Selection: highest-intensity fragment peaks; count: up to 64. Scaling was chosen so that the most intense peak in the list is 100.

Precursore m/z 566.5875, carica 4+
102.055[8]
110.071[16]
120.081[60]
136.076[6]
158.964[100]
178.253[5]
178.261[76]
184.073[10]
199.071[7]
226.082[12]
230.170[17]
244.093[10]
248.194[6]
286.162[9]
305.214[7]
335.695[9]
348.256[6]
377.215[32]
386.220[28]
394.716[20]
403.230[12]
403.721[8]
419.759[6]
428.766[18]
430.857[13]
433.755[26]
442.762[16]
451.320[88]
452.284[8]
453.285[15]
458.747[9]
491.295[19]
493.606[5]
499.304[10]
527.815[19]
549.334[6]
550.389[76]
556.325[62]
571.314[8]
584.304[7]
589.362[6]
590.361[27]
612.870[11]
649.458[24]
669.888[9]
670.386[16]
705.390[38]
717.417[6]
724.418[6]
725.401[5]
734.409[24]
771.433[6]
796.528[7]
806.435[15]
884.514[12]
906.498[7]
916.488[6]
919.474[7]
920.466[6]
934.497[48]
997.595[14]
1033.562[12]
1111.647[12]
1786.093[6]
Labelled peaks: y1 +K(tmtpro) at 451.32; y2 +V at 550.39; y3 +V at 649.46; y4 +F at 796.53; b2 +(tmtpro)-HE at 571.31; b2^2 at 286.16; b3 +V at 670.39; b3^2 at 335.70; b4 +T at 771.43; b4^2 at 386.22; b5 +I at 884.51; b5^2 at 442.76; b6 +L at 997.60; b6^2 at 499.30; b7^2 +G at 527.82; b8 +G at 1111.65; b8^2 at 556.33; b9^2 +L at 612.87; b10^2 +N at 669.89; b11^2 +E at 734.41; b4-18^2 at 377.22; b5-18^2 at 433.76; b11-18^2 at 725.40; int. NE-18 at 226.08; int. NE at 244.09; immonium E at 102.06; immonium H at 110.07; immonium F at 120.08; tag ion at 305.21
Likeliest peptide: (tmtpro)-HEVTILGGLNEFVVK(tmtpro)
P(correct): 0.99
Formula: C92[13C]14H173N21[15N]4O28
Precursor error: -1.1 ppm
Backbone bonds with an ion: 13 of 14
Protein: Ubiquitin-conjugating enzyme E2 H (Ube2h, P62257)
Protein's organism: Mus musculus
Precursor neutral mass: 2262.321 Da
Residues whose order the peaks leave open: H1-E2

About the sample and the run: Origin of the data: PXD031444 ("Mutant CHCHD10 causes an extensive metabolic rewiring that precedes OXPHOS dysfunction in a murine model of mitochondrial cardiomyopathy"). Sample: Mus musculus. Conditions of this sample: material: heart. Enzyme used for proteolysis: trypsin. Run on Orbitrap Fusion Lumos, fragmented with HCD.